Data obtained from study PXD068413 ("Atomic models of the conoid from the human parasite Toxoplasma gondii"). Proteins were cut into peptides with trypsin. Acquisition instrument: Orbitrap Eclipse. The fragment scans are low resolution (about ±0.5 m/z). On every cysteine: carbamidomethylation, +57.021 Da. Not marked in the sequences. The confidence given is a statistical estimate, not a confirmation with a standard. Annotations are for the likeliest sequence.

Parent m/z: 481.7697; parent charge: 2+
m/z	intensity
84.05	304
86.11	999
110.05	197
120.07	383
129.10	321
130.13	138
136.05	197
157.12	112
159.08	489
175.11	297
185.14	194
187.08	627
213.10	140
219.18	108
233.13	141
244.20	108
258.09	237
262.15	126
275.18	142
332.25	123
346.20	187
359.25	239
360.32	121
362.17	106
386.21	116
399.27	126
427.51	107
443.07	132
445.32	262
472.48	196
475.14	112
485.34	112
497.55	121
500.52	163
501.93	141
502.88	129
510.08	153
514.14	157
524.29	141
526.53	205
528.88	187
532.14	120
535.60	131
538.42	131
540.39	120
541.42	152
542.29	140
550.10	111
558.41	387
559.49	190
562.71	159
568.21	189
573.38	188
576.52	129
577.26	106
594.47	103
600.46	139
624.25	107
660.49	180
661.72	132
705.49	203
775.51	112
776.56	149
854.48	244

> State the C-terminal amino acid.
Lysine, symbol K.

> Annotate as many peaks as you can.
- 275.18: y2 +QK
- 346.20: y3 +A
- 445.32: y4 +V
- 558.41: y5 +L
- 705.49: y6 +F
- 776.56: y7 +A
- 187.08: b2 +DA
- 258.09: b3 +A
- 129.10: y1-H2O
- 159.08: a2
- 86.11: L/I immonium
- 120.07: F immonium
- 559.49: y5 M+1

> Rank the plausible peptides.
DAAFLVAQK
Conf.: 0.99

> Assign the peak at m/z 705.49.
You are looking at y6 at m/z 705.49, which corresponds to the last 6 residues (FLVAQK), charge 1+.

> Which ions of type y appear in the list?
y2, y3, y4, y5, y6 and y7.

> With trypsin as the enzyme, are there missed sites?
No missed sites.